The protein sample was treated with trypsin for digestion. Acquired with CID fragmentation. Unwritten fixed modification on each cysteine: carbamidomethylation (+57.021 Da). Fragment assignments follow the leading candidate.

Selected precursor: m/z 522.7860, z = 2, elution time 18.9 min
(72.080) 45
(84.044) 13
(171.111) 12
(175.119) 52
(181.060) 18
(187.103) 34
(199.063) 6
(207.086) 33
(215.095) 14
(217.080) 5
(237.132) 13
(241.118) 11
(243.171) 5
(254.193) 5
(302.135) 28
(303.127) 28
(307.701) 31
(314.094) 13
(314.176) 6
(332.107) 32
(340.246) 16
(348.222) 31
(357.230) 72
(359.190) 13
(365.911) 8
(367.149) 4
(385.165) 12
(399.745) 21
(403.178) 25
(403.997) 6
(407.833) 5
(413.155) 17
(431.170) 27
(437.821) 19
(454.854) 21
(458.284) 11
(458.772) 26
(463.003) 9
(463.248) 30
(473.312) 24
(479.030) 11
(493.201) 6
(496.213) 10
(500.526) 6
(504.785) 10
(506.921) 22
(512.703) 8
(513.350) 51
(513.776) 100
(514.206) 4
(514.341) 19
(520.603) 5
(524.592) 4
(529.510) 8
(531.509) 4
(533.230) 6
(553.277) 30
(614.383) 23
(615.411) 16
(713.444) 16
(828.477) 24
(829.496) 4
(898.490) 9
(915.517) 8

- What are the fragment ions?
  513.776 precursor-H2O++; 357.230 y6++; 175.119 y1; 513.350 y4; 72.080 imm(V); 332.107 b3; 307.701 y5++; 302.135 int(SDV); 431.170 b4; 403.178 a4; 828.477 y7; 614.383 y5; 84.044 imm(E-H2O); 314.094 b3-H2O; 898.490 y8-NH3; 915.517 y8; 217.080 b2; 514.206 b5-H2O

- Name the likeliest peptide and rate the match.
  ESDVTPLKR
Estimated probability: 0.99
Competing matches: none